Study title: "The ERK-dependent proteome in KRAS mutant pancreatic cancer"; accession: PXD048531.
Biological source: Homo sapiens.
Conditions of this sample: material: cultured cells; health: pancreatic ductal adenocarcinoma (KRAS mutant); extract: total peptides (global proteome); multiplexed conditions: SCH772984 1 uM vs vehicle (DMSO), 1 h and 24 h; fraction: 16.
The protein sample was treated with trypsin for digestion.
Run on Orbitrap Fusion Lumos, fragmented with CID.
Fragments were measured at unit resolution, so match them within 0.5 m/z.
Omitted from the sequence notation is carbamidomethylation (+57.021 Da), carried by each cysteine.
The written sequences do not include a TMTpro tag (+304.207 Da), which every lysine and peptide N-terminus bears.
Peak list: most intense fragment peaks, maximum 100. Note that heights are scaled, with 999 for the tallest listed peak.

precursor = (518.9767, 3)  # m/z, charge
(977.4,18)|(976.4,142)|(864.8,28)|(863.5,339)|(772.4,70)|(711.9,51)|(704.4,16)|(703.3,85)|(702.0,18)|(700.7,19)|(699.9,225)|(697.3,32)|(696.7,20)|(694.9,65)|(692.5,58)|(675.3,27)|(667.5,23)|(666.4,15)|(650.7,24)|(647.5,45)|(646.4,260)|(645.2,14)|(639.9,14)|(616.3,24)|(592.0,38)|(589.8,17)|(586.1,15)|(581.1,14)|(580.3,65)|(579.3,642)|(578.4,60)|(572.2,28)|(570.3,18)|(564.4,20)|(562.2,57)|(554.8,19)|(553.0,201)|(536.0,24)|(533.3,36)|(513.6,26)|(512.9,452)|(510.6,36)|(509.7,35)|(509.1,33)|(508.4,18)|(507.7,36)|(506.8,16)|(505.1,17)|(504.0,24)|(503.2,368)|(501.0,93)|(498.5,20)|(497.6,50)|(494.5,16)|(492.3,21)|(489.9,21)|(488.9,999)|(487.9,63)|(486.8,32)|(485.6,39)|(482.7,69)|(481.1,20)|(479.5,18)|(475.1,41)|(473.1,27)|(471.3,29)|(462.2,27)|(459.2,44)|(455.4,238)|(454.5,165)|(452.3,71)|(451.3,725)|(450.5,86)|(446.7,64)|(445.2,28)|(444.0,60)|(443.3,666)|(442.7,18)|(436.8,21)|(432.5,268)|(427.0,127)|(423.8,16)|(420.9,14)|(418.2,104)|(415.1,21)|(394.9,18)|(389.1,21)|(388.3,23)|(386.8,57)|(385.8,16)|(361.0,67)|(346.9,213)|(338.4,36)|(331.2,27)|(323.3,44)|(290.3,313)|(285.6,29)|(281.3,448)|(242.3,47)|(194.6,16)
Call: DLIGCLQK [99%]
Chemical formula: C56[13C]14H121N13[15N]4O19S
Matched intensity: 56%
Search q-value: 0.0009
From protein: Nucleolar complex protein 2 homolog (NOC2L, Q9Y3T9)
Location: 214-221
Organism: Homo sapiens
Observed mass: 1553.908 Da
Residues whose order the peaks leave open: D1-L2
Fragment matches: y2^2 290.3, y3^2 346.9, y4-17^2 or y4-18^2 418.2, y4^2 427.0, b5^2 432.5, y1 451.3, y1 M+1 452.3, y5^2 455.4, b6^2 488.9, p-18^3 512.9, b2 533.3, b7^2 553.0, y2 579.3, y2 M+1 580.3, b3 646.4, b3 M+1 647.5, y3 692.5, b4 703.3, b4 M+1 704.4, b5 863.5, b6 976.4, b6 M+1 977.4